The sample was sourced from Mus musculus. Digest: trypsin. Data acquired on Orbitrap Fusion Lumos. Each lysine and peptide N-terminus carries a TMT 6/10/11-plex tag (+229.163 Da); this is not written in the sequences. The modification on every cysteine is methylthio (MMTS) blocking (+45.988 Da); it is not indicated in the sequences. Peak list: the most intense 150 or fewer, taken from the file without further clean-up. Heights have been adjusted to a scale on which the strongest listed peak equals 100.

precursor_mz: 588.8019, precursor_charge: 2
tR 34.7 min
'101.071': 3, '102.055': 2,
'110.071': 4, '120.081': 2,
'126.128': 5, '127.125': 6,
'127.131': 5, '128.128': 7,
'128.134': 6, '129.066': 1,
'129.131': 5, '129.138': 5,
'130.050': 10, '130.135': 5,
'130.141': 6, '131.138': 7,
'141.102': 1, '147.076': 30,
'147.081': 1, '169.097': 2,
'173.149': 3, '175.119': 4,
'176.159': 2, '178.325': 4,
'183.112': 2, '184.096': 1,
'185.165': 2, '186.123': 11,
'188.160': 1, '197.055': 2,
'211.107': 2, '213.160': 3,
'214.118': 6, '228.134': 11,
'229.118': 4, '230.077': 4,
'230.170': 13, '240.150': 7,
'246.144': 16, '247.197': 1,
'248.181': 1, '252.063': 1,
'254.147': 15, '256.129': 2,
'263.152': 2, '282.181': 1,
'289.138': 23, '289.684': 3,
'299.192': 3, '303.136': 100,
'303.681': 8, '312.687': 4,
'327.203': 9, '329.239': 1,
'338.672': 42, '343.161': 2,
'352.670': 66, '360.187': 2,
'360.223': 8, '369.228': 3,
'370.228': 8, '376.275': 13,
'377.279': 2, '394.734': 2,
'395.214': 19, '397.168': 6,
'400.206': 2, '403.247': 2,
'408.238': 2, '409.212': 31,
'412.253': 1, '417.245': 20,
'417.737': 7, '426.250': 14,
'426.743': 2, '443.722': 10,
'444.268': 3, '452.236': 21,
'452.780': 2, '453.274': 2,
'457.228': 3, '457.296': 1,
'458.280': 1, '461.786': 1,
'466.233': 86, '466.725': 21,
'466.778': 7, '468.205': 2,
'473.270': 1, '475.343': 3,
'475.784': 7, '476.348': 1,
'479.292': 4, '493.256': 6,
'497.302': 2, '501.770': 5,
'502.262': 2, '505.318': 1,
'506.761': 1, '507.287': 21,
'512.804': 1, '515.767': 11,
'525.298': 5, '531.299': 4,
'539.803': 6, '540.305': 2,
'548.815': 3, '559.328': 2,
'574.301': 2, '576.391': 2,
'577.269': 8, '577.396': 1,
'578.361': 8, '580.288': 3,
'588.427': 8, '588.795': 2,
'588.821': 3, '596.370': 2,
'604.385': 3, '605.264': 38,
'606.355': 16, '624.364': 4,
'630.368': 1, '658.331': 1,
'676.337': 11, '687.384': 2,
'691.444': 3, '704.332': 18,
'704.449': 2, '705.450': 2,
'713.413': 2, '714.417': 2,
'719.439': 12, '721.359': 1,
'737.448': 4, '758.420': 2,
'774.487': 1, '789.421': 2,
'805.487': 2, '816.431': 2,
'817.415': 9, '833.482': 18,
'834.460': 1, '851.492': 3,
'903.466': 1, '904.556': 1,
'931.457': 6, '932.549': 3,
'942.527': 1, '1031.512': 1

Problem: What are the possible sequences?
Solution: S(ph)AHVLNVQ
Conf.: 99%
Other contenders: none

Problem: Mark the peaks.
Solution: [(101.071, "imm Q"), (110.071, "imm H"), (126.128, "tag reporter"), (127.125, "tag reporter"), (127.131, "tag reporter"), (128.128, "tag reporter"), (128.134, "tag reporter"), (129.066, "y1-H2O"), (129.131, "tag reporter"), (129.138, "tag reporter"), (130.135, "tag reporter"), (130.141, "tag reporter"), (131.138, "tag reporter"), (147.076, "y1"), (185.165, "VL-CO internal"), (186.123, "NV-CO internal"), (213.160, "VL internal"), (214.118, "NV internal"), (228.134, "y2-H2O"), (229.118, "y2-NH3"), (230.170, "intact tag"), (246.144, "y2"), (303.681, "b4-H3PO4++"), (327.203, "VLN internal"), (343.161, "y3-NH3"), (352.670, "b4++"), (360.187, "y3"), (360.223, "b5-H3PO4++"), (370.228, "b2-H3PO4"), (397.168, "b1"), (400.206, "b5-H2O++"), (409.212, "b5++"), (417.245, "b6-H3PO4++"), (457.228, "b6-H2O++"), (466.233, "b6++"), (466.778, "b7-H3PO4++"), (468.205, "b2"), (473.270, "y4"), (506.761, "b7-H2O++"), (507.287, "b3-H3PO4"), (515.767, "b7++"), (577.269, "a3"), (580.288, "precursor-NH3++"), (605.264, "b3"), (606.355, "b4-H3PO4"), (676.337, "a4"), (704.332, "b4"), (719.439, "b5-H3PO4"), (789.421, "a5"), (817.415, "b5"), (833.482, "b6-H3PO4"), (903.466, "a6"), (931.457, "b6"), (932.549, "b7-H3PO4")]